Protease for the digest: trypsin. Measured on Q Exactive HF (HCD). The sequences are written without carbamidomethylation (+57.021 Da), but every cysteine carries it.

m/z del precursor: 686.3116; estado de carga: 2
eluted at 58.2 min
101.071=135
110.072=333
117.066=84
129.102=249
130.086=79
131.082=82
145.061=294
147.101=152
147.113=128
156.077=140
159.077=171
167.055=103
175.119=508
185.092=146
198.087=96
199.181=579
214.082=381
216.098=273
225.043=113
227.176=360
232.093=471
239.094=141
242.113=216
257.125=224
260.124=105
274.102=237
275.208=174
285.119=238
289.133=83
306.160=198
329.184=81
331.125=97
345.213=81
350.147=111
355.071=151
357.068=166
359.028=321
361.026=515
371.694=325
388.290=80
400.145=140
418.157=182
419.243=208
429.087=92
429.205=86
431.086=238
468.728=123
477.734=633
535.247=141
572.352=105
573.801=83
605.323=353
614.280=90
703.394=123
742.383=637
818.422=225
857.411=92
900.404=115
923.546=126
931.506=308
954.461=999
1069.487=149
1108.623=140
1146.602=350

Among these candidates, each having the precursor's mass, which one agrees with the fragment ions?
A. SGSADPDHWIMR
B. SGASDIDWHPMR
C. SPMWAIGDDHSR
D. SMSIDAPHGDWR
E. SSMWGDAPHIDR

A, i.e. SGSADPDHWIMR.

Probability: 0.99
Assigned peaks:
| m/z | ion |
|---|---|
| 175.119 | y1 |
| 306.160 | y2 |
| 419.243 | y3 |
| 605.323 | y4 |
| 742.383 | y5 |
| 857.411 | y6 |
| 429.205 | y6++ |
| 954.461 | y7 |
| 477.734 | y7++ |
| 1069.487 | y8 |
| 535.247 | y8++ |
| 614.280 | y10++ |
| 145.061 | b2 |
| 232.093 | b3 |
| 418.157 | b5 |
| 289.133 | y2-NH3 |
| 468.728 | y7-H2O++ |
| 214.082 | b3-H2O |
| 285.119 | b4-H2O |
| 400.145 | b5-H2O |
| 117.066 | a2 |
| 131.082 | internal SA-CO |
| 159.077 | internal SA |
| 198.087 | internal GSA-H2O |
| 216.098 | internal GSA |
| 274.102 | internal SAD |
| 331.125 | internal GSAD |
| 350.147 | internal PDH |
| 110.072 | Imm-H |
Looks chimeric with: LLSQLDAEDIKK/2 at m/z 686.89, with y1 147.113, b2 227.176, y2 275.208, y3 388.290, y6 703.394, y7 818.422, y8 931.506, y10 1146.602